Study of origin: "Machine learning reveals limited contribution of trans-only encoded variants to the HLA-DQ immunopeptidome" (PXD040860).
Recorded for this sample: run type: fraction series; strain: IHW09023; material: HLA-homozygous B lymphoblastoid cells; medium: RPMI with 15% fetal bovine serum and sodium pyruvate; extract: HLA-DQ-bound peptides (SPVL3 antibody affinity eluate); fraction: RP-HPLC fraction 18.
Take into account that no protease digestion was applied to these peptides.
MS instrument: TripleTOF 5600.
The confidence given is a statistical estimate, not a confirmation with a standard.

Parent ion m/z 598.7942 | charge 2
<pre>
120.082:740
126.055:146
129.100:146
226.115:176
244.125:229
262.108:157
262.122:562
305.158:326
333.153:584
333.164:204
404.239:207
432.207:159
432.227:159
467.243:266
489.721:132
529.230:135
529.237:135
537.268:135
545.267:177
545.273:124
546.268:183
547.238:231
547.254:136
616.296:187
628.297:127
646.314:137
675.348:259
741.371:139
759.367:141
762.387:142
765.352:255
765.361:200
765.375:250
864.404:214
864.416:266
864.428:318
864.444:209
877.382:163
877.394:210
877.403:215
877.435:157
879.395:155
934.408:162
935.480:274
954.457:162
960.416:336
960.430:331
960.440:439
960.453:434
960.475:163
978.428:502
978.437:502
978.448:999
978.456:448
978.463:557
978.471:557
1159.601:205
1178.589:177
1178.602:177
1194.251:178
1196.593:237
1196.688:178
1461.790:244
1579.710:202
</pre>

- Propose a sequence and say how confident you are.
  GGFAVDKSDTIS - 99%

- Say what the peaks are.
  120.082 immonium F, 262.122 b3, 305.158 a4, 333.153 b4, 432.207 internal KSDT, 432.227 b5, 489.721 b10++, 529.237 b6-H2O, 537.268 b11-H2O++, 546.268 b11++, 547.254 b6, 675.348 b7, 762.387 b8, 765.361 y7, 864.428 y8, 877.403 b9, 935.480 y9, 960.440 b10-H2O, 978.456 b10, 1196.593 prec

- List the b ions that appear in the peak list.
  b3, b4, b5, b6, b7, b8, b9, b10 and b11.

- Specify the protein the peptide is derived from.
  Excitatory amino acid transporter 3 (SLC1A1, P43005), residues 506 to 517.

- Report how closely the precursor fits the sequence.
  Computed m/z 598.7933, giving +1.5 ppm error.